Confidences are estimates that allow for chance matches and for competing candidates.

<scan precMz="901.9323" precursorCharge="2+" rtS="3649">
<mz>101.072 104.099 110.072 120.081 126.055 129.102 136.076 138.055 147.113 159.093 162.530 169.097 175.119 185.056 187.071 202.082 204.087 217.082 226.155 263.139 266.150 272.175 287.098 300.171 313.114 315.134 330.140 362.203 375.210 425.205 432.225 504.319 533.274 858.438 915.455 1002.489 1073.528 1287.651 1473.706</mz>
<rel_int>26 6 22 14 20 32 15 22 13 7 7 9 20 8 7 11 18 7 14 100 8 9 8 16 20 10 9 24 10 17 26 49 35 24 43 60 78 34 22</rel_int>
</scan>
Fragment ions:
y1 147.113
y3 375.210
y4 432.225
y5 533.274
y8 858.438
y9 915.455
y10 1002.489
y11 1073.528
y13 1287.651
y15 1473.706
b2 202.082
b3 330.140
y1-H2O 129.102
b2-NH3 185.056
b3-NH3 313.114
int(GE) 187.071
immonium Q 101.072
ID: SNQGETLASGPVETGPMK, very strong
Formula: C74H123N21O29S; Mass error: -0.9 ppm; Matched intensity: 52%; Bond coverage: 11 of 17; Protein match: Serine/threonine-protein kinase TOR (MTOR, F1NUX4); Residues: 1225-1242; Taxon: Gallus gallus

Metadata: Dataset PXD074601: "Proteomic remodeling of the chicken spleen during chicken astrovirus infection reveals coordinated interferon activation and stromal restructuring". Sample: Gallus gallus. Experimental condition: strain: specific-pathogen-free White Leghorn; material: spleen; time: 4 days post-infection. enzyme=trypsin. Acquisition was done on Q Exactive.